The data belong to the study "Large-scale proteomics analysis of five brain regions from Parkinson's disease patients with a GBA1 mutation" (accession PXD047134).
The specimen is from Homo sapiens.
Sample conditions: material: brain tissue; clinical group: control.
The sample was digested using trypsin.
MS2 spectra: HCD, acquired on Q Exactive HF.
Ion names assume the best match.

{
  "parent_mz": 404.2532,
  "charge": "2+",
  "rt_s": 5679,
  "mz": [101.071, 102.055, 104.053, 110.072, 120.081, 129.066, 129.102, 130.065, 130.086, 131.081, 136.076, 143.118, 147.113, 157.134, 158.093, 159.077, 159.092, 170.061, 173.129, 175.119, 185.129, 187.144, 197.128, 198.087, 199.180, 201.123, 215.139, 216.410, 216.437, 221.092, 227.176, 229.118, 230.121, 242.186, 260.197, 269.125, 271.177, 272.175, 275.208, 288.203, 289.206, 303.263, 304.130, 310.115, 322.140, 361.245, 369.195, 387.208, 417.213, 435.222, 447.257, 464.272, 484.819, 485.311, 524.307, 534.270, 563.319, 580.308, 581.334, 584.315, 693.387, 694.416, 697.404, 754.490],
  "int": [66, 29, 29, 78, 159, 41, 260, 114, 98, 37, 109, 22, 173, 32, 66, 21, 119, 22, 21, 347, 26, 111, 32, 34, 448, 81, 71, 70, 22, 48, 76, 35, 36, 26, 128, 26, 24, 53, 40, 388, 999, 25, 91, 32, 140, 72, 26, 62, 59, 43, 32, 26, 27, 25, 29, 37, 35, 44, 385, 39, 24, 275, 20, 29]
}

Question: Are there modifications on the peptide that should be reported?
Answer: Modifications to report: none.

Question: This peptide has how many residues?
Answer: Its length is 7 residues.

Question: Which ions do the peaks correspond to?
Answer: y1-18 at 129.102; y1-17 at 130.086; immonium Y at 136.076; y1 at 147.113; a2 at 199.180; b2 at 227.176; y2-18 at 242.186; y2 at 260.197; GYT-18 internal at 304.130; GYT internal at 322.140; y3 at 361.245; LGYT internal at 435.222; b4 at 447.257; y4 at 524.307; y5-18 at 563.319; y5 at 581.334; y6 at 694.416

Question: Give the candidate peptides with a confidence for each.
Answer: ILGYTLK
Reliability: almost certain, 99%

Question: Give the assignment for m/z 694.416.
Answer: m/z 694.416 is labelled y6, which refers to the last 6 residues (LGYTLK), charge 1+.

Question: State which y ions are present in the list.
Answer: y1, y2, y3, y4, y5 and y6.

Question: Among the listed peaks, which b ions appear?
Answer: b2 and b4.

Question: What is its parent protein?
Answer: A-type voltage-gated potassium channel KCND1 (KCND1, Q9NSA2), residues 314 to 320; it is shared, with other genes numbering 2.